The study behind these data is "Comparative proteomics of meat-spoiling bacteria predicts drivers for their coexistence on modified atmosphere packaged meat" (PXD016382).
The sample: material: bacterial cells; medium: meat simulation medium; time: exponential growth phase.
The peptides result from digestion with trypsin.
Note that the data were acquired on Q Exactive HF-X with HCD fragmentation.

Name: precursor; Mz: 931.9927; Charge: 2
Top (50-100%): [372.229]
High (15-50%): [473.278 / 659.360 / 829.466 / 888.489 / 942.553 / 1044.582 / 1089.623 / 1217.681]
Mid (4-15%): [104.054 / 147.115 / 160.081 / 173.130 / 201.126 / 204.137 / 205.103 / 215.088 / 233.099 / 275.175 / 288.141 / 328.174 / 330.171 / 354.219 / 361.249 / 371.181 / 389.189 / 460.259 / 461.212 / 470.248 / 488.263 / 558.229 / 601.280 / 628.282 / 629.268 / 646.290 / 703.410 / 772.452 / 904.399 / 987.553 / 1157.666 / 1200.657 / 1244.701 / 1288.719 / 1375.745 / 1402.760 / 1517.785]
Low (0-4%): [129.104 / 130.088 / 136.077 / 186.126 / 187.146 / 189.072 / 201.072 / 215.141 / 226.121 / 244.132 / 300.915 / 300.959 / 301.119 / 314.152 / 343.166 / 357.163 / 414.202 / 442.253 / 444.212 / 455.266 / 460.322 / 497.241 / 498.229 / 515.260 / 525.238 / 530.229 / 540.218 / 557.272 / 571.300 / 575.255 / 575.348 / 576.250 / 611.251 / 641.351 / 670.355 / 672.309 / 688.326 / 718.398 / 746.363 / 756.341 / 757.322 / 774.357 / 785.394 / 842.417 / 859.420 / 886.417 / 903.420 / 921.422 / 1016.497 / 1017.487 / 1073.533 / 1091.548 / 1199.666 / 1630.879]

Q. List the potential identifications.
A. MTLDNAQFLGIWTPAGK
Conf.: 99%
Other contenders: none found

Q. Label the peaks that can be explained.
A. 147.12 y1 | 204.14 y2 | 275.18 y3 | 372.23 y4 | 473.28 y5 | 659.36 y6 | 829.47 y8 | 942.55 y9 | 1089.62 y10 | 1217.68 y11 | 1288.72 y12 | 1402.76 y13 | 1517.79 y14 | 1630.88 y15 | 233.10 b2 | 461.21 b4 | 575.26 b5 | 646.29 b6 | 774.36 b7 | 921.42 b8 | 129.10 y1-18 | 130.09 y1-17 | 186.13 y2-18 | 354.22 y4-18 | 455.27 y5-18 | 641.35 y6-18 | 1199.67 y11-18 | 1200.66 y11-17 | 215.09 b2-18 | 328.17 b3-18 | 558.23 b5-17 | 628.28 b6-18 | 629.27 b6-17 | 756.34 b7-18 | 757.32 b7-17 | 903.42 b8-18 | 904.40 b8-17 | 1016.50 b9-18 | 1017.49 b9-17 | 205.10 a2 | 746.36 a7 | 187.15 int TL-28 | 215.14 int TL | 226.12 int PAG | 301.12 int DNA | 314.15 int NAQ | 330.17 int TLD | 343.17 int LDN | 414.20 int LDNA | 444.21 int TLDN | 460.26 int AQFL | 104.05 imm(M)
Another precursor seems to contribute: SIMGVMSLGVGQGADVTIK/2 at m/z 932.00, with 201.13 b2 | 361.25 y3 | 389.19 b4 | 460.32 y4 | 488.26 b5 | 575.35 y5 | 703.41 y7 | 888.49 y9 | 987.55 y10 | 1044.58 y11 | 1157.67 y12 | 1244.70 y13 | 1375.75 y14